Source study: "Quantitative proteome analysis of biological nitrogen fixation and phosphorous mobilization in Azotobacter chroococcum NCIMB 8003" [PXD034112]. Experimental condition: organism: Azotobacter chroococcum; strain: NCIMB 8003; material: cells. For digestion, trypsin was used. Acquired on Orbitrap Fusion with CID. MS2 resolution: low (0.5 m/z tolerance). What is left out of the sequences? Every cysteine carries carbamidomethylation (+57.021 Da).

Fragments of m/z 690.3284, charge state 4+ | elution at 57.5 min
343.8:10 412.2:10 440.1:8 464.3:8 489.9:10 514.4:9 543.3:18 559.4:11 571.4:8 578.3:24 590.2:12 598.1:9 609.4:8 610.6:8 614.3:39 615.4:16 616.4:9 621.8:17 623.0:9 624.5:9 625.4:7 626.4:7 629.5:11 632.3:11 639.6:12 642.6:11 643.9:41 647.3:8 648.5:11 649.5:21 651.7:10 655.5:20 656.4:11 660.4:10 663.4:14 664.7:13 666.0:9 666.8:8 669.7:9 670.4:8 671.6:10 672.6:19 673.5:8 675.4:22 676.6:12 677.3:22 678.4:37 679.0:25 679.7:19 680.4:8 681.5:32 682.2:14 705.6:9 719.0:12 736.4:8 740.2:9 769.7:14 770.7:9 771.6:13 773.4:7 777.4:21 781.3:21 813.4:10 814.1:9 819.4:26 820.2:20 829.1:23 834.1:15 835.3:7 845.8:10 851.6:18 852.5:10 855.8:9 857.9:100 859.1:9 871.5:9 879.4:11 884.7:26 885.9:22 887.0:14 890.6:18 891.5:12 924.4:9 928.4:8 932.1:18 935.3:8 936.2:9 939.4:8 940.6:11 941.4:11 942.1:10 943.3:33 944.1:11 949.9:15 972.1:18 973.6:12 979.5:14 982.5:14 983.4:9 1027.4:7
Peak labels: 412.2 [y4], 543.3 [y5 +M], 614.3 [y6 +A], 979.5 [y9 +TTY], 705.6 [y13(2+)], 973.6 [y18(2+)], 813.4 [b8], 1027.4 [b10 +VD], 675.4 [b13(2+) +NHA], 834.1 [b16(2+) +FGL], 890.6 [b17(2+) +L], 777.4 [y7 or b15(2+)], 615.4 [y6 13C]
Peptide call: STDDGEAHVDNHAFGLLTTYAMGAHK 0.99
Modifications: none
Error: +14.2 ppm
Explained intensity: 14%
Neutral mass: 2757.284 Da
Order not fixed by the main ion series: S1-H8, V9-D10, N11-A13, F14-L16, T18-Y20, G23-K26